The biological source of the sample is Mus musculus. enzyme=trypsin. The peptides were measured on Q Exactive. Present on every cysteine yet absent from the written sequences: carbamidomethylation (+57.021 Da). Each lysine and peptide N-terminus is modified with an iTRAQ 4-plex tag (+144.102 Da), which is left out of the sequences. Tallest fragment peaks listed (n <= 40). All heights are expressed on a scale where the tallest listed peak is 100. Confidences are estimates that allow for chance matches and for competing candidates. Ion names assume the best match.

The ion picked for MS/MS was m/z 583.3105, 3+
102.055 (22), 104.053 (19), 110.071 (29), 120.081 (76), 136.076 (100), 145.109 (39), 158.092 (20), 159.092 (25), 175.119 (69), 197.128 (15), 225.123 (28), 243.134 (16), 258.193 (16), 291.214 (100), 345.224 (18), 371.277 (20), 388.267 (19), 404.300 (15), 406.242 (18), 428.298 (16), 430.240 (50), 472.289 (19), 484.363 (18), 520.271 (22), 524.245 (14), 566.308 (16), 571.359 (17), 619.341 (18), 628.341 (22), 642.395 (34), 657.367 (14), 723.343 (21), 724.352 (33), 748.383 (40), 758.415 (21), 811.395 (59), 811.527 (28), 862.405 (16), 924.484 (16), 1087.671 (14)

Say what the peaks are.
120.081 immonium F; 175.119 y1; 430.240 y4; 748.383 b5; 145.109 cleaved tag; 102.055 immonium E; 520.271 b3; 758.415 y7; 158.092 y1-NH3; 104.053 immonium M; 619.341 b4; 657.367 y6

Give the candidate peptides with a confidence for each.
MPFVELETNLPASR
Confidence: 99%